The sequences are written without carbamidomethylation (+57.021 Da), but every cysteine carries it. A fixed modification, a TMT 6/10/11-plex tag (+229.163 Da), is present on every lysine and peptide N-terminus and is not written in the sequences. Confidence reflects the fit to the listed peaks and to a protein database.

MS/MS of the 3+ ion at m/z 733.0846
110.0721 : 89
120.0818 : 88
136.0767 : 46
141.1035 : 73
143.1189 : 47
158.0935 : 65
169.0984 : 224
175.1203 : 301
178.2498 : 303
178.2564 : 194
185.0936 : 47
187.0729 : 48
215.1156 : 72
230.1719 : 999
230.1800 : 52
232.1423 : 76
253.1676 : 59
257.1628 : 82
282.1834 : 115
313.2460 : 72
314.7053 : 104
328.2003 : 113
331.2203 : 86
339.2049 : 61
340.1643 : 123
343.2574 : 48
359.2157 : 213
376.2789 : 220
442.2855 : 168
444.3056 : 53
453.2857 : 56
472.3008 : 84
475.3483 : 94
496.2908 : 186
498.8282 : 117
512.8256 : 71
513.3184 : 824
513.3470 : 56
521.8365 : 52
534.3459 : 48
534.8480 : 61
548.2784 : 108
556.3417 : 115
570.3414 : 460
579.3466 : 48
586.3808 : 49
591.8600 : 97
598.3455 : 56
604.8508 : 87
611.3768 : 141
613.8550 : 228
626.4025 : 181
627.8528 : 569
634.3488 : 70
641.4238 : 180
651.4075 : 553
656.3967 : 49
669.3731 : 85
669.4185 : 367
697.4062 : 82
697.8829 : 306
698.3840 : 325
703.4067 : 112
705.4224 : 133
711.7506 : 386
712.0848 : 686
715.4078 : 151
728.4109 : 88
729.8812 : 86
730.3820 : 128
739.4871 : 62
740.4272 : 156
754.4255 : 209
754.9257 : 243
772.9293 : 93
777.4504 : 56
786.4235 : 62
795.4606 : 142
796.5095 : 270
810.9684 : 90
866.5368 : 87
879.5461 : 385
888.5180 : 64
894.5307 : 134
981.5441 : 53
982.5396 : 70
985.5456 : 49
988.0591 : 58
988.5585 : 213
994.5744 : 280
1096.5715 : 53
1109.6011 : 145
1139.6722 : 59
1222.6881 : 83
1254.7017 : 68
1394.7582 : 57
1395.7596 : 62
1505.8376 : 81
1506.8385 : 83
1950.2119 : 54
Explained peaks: 175.1203 = y1 +R | 232.1423 = y2 +G | 513.3184 = y5 +PAL | 257.1628 = y5++ | 626.4025 = y6 +I | 739.4871 = y7 +L | 796.5095 = y8 +G | 359.2157 = b1 +E | 472.3008 = b2 +L | 314.7053 = b3++ +R | 512.8256 = b7++ | 1139.6722 = b8 +D | 570.3414 = b8++ | 1254.7017 = b9 +D | 627.8528 = b9++ | 729.8812 = b11++ +M(ox)G | 786.4235 = b12++ +L | 158.0935 = y1-NH3 | 215.1156 = y2-NH3 | 328.2003 = y3-NH3 | 496.2908 = y5-NH3 | 879.5461 = y9-CH4SO | 994.5744 = y10-CH4SO | 1109.6011 = y11-CH4SO | 1222.6881 = y12-CH4SO | 1505.8376 = y15-CH4SO | 611.3768 = b3-NH3 | 795.4606 = b5-NH3 | 894.5307 = b6-NH3 | 1394.7582 = b11-CH4SO | 331.2203 = a1 | 444.3056 = a2 | 711.7506 = prec-CH4SO+++ | 282.1834 = int. IPA | 339.2049 = int. PALG | 230.1719 = tag ion | 712.0848 = prec-CH4SO+++ M+1 | 730.3820 = b11++ M+1 | 1395.7596 = b11-CH4SO M+1 | 1506.8385 = y15-CH4SO M+1
Hits: {"ELRPSVLDDM(ox)GLIPALGR": 0.99}
Mods: oxidation on M10 | Elemental formula: C93[13C]4H166N25[15N]O29S | Error: +8.2 ppm | Intensity explained: 53% | Bonds covered: 12 of 17 | From protein: Oxygen sensor histidine kinase NreB (Dhaf_1193, B8G136) | Location: 340-357 | Taxon: Desulfitobacterium hafniense | Precursor neutral mass: 2196.232 Da | Order taken from the database: P4-L7, P14-L16

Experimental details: Origin (species): Desulfitobacterium hafniense DCB-2. The peptides come from proteins digested with trypsin. Which instrument and fragmentation? Orbitrap Fusion Lumos and HCD.